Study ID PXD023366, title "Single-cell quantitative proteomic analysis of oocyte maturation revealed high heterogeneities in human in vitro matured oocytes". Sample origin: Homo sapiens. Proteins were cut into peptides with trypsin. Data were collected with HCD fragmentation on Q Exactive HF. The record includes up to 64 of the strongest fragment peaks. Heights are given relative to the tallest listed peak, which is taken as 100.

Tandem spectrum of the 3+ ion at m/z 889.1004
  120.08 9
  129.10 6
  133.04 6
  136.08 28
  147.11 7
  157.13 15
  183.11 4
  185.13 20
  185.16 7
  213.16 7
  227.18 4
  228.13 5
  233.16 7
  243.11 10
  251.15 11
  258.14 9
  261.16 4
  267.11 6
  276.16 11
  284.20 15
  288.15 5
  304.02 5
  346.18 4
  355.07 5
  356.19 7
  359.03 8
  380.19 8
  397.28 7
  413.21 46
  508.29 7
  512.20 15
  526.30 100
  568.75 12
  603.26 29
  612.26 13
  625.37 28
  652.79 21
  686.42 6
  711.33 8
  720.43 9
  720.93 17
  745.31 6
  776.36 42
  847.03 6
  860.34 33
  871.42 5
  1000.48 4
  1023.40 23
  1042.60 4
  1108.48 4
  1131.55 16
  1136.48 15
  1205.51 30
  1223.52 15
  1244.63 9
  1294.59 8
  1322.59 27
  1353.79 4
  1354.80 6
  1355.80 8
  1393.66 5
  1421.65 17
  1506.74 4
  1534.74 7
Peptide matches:
- RMPC[+57.0215]AEDYLSVVLNQLC[+47.9847]VLHEK (confidence 90%)
Modified residues: carbamidomethylation on C4 and trioxidation on C17
Chemical formula: C113H185N31O37S3
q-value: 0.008
From protein: Albumin (ALB, P02768)
Residues: 469-490
Organism: Homo sapiens
Peak annotations: 129.10 -> y1-H2O; 133.04 -> immonium C(cam); 136.08 -> immonium Y; 147.11 -> y1; 185.16 -> VL-CO internal; 213.16 -> VL internal; 228.13 -> LN internal; 243.11 -> NQ internal; 251.15 -> LH internal; 258.14 -> y2-H2O; 267.11 -> HE internal; 276.16 -> y2; 288.15 -> b2; 356.19 -> LNQ internal; 380.19 -> LHE internal; 413.21 -> y3; 508.29 -> y4-H2O; 512.20 -> b8^2; 526.30 -> y4; 568.75 -> b9^2; 603.26 -> b10-H2O^2; 612.26 -> b10^2; 625.37 -> y5; 652.79 -> b11-H2O^2; 711.33 -> b12^2; 745.31 -> b6; 776.36 -> y6; 860.34 -> b7; 1000.48 -> y8-NH3; 1023.40 -> b8; 1108.48 -> a9; 1131.55 -> y9; 1136.48 -> b9; 1205.51 -> b10-H2O; 1223.52 -> b10; 1244.63 -> y10; 1294.59 -> a11; 1322.59 -> b11; 1393.66 -> a12; 1421.65 -> b12; 1506.74 -> a13; 1534.74 -> b13